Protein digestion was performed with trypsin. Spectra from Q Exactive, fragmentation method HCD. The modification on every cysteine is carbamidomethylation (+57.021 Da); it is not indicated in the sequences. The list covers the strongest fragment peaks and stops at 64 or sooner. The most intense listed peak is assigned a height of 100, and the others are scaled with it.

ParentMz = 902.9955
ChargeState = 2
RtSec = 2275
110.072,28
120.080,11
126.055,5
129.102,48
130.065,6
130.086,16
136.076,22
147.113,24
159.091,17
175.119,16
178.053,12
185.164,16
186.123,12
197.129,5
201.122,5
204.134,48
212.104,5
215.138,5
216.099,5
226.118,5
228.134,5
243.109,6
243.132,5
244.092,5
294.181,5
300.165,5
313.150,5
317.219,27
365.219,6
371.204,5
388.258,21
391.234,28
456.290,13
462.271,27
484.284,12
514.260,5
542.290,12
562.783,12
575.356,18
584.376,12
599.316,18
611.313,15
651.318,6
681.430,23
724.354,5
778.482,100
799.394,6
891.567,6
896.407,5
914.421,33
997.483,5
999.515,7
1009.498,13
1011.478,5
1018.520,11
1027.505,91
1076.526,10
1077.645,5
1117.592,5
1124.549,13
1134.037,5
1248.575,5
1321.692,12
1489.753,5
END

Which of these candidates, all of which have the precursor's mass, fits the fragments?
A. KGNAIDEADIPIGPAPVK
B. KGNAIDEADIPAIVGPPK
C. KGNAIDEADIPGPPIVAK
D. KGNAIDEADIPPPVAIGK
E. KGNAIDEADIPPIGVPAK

D fits best. Matches (b and y ions) = 17 for A, 17 for B, 18 for C, 21 for D and 19 for E.

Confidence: 0.99
Assignments:
| m/z | ion |
|---|---|
| 147.113 | y1 |
| 204.134 | y2 |
| 317.219 | y3 |
| 388.258 | y4 |
| 584.376 | y6 |
| 681.430 | y7 |
| 778.482 | y8 |
| 891.567 | y9 |
| 1321.692 | y13 |
| 186.123 | b2 |
| 300.165 | b3 |
| 371.204 | b4 |
| 484.284 | b5 |
| 599.316 | b6 |
| 799.394 | b8 |
| 914.421 | b9 |
| 1027.505 | b10 |
| 514.260 | b10²⁺ |
| 1124.549 | b11 |
| 562.783 | b11²⁺ |
| 611.313 | b12²⁺ |
| 129.102 | y1-H2O |
| 130.086 | y1-NH3 |
| 896.407 | b9-H2O |
| 1009.498 | b10-H2O |
| 651.318 | b13-NH3²⁺ |
| 456.290 | a5 |
| 999.515 | a10 |
| 197.129 | int PV |
| 243.109 | int GNA |
| 294.181 | int PPV |
| 365.219 | int PPVA |
| 391.234 | int PPPV |
| 462.271 | int PPPVA |
| 575.356 | int PPPVAI |